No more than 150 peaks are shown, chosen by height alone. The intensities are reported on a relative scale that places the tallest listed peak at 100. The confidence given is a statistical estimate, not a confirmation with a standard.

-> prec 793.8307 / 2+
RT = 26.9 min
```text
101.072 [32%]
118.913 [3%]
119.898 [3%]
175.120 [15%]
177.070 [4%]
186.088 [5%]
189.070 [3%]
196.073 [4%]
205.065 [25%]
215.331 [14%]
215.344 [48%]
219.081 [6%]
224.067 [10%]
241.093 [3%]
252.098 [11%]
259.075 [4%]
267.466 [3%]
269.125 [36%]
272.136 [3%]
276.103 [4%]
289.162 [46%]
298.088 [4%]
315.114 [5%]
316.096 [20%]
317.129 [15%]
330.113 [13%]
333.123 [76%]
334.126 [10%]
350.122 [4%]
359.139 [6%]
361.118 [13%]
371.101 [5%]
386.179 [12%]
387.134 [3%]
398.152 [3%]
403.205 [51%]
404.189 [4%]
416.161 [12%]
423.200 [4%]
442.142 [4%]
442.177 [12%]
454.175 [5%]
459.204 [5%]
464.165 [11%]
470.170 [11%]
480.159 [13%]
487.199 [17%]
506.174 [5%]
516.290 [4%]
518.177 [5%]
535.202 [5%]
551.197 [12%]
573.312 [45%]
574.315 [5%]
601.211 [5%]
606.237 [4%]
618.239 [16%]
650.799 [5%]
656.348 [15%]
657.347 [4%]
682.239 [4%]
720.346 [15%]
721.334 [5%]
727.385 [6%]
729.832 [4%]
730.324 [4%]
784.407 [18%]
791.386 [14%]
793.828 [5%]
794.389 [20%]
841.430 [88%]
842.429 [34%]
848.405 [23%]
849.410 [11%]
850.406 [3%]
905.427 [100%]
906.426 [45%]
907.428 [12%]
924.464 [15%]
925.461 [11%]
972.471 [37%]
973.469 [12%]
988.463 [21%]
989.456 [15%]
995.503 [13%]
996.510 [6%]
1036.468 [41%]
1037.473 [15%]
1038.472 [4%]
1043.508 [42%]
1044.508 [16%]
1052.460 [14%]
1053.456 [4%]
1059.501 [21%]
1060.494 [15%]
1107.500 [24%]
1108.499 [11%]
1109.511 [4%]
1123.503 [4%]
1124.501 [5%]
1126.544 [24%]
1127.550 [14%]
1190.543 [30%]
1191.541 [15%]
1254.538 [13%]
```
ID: MGQM(+31.99)AMGGAM(+15.99)GINNR
ID confidence: fairly high, 90%
Chemical formula: C59H103N21O22S4; Monoisotopic mass: 1585.6469 Da; Intensity explained: 59%; Bond coverage: 13 of 14; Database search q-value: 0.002; Organism: Homo sapiens; Precursor neutral mass: 1585.647 Da
Ion assignments: 175.120 y1, 289.162 y2, 403.205 y3, 516.290 y4, 573.312 y5, 720.346 y6, 791.386 y7, 848.405 y8, 905.427 y9, 1036.468 y10, 1107.500 y11, 189.070 b2, 317.129 b3, 480.159 b4, 551.197 b5, 682.239 b6, 272.136 y2-NH3, 386.179 y3-NH3, 656.348 y6-CH4SO, 727.385 y7-CH4SO, 784.407 y8-CH4SO, 841.430 y9-CH4SO, 972.471 y10-CH4SO, 1043.508 y11-CH4SO, 793.828 precursor++, 186.088 internal GGA, 276.103 internal GAM(+15.99), 333.123 internal GGAM(+15.99), 101.072 imm(Q), 334.126 internal GGAM(+15.99) isotope, 574.315 y5 isotope, 657.347 y6-CH4SO isotope, 842.429 y9-CH4SO isotope, 849.410 y8 isotope, 850.406 y8 2nd isotope, 906.426 y9 isotope, 907.428 y9 2nd isotope, 973.469 y10-CH4SO isotope, 1037.473 y10 isotope, 1038.472 y10 2nd isotope, 1044.508 y11-CH4SO isotope, 1108.499 y11 isotope, 1109.511 y11 2nd isotope

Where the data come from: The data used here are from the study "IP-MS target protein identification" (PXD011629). Sample conditions: material: SDS-PAGE gel band of immunoprecipitate; treatment: immunoprecipitation with monoclonal antibody; extract: antibody pull-down, in-gel digest. The protein sample was treated with trypsin for digestion. MS2 fragmentation method: HCD.